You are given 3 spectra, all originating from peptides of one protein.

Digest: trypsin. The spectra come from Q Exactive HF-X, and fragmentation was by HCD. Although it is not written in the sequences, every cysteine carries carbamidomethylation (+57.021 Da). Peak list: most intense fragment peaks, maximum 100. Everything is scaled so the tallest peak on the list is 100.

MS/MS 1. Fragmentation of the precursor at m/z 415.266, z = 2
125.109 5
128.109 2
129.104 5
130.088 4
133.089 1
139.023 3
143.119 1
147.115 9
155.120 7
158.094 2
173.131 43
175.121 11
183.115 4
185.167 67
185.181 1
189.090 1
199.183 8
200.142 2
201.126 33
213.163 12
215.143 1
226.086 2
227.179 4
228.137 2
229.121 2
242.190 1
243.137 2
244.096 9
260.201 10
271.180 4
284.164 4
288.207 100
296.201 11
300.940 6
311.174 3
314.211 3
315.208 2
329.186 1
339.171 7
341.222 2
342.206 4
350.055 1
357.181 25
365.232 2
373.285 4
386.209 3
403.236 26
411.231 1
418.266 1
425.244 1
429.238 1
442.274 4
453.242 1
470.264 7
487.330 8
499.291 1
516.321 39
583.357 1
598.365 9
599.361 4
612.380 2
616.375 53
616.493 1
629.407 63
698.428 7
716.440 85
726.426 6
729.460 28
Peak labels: y1+ (175.121), y2+ (288.207), y3+ (403.236), y4+ (516.321), y5+ (629.407), y5++ (315.208), y6+ (716.440), b2+ (201.126), b3+ (314.211), y1-NH3+ (158.094), y2-NH3+ (271.180), y3-NH3+ (386.209), y4-NH3+ (499.291), y5-NH3+ (612.380), y6-H2O+ (698.428), b2-H2O+ (183.115), b3-H2O+ (296.201), a2+ (173.131), int LL-CO (199.183), int LL (227.179), int LD (229.121), int LLD (342.206), int SLLD (429.238)
Proposed peptide: LSLLDLR
Est. probability: 0.99

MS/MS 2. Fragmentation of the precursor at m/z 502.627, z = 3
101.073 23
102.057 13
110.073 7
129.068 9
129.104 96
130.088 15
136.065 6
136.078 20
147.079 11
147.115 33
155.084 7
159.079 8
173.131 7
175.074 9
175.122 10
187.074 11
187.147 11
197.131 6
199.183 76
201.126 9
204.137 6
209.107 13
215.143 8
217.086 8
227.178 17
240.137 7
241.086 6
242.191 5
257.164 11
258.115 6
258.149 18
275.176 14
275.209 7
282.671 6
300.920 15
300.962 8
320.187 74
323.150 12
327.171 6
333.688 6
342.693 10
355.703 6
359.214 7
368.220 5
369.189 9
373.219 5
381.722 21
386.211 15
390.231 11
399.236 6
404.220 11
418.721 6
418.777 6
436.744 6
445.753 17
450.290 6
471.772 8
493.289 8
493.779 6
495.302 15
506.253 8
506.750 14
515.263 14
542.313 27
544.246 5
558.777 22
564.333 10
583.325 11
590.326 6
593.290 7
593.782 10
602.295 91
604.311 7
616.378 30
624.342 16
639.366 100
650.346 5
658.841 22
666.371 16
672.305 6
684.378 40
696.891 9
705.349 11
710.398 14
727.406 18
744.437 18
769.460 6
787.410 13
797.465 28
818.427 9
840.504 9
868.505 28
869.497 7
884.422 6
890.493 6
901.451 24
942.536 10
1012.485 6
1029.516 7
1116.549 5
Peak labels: y1+ (147.115), y2+ (275.176), y3+ (404.220), y5+ (616.378), y6+ (744.437), y8+ (942.536), y8++ (471.772), y12++ (696.891), b2+ (242.191), b4+ (450.290), b5+ (564.333), b5++ (282.671), b7++ (381.722), b8+ (890.493), b8++ (445.753), y1-H2O+ (129.104), y1-NH3+ (130.088), y2-H2O+ (257.164), y2-NH3+ (258.149), y3-H2O+ (386.211), y6-NH3+ (727.406), b8-H2O++ (436.744), b9-H2O++ (493.289), b9-NH3++ (493.779), imm. Q (101.073), imm. E (102.057), imm. H (110.073)
Proposed peptide: LKAHNPTQLVEQK
Est. probability: 0.99

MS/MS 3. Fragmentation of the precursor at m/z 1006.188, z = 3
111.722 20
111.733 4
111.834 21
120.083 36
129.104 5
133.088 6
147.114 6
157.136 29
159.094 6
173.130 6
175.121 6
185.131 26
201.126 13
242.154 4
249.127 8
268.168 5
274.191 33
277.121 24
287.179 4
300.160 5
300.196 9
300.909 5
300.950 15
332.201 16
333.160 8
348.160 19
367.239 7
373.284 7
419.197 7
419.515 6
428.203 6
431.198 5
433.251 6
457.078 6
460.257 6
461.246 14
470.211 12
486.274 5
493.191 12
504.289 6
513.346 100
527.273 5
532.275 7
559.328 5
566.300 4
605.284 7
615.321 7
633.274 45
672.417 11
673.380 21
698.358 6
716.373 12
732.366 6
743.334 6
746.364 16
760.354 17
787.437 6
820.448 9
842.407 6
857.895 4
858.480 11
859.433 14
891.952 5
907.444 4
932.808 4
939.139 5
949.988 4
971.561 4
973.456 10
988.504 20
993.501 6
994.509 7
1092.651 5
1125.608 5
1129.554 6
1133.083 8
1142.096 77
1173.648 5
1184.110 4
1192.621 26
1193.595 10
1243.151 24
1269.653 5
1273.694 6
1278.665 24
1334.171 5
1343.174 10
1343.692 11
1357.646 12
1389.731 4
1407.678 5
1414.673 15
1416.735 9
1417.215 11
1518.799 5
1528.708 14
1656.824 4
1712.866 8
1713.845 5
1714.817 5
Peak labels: y1+ (175.121), y2+ (274.191), y4+ (460.257), y5+ (559.328), y6+ (672.417), y7+ (787.437), y8+ (858.480), y9+ (971.561), y9++ (486.274), y11+ (1173.648), y13+ (1389.731), y14+ (1518.799), y16+ (1712.866), y18++ (949.988), y19++ (993.501), y22++ (1142.096), y23++ (1192.621), y24++ (1243.151), y25++ (1278.665), y26++ (1343.174), y27++ (1416.735), b2+ (185.131), b3+ (332.201), b4+ (461.246), b5+ (532.275), y22-H2O++ (1133.083), y23-NH3++ (1184.110), y25-H2O++ (1269.653), y26-H2O++ (1334.171), b6-H2O+ (615.321), b7-H2O+ (716.373), b14-H2O+ (1343.692), a2+ (157.136), a4+ (433.251), a5+ (504.289), int TTP (300.160), int FEA (348.160), imm. F (120.083)
Proposed peptide: AIFEATTPSISSVGHETDTTIADLVADVR
Est. probability: 0.99

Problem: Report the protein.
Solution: Exodeoxyribonuclease 7 large subunit (xseA, A0A2R8A1P5, Carnobacterium divergens).

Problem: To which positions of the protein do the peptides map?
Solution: AIFEATTPSISSVGHETDTTIADLVADVR (221-249), LSLLDLR (338-344), LKAHNPTQLVEQK (345-357).

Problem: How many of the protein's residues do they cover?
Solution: covered=49; length=445 residues; coverage=11%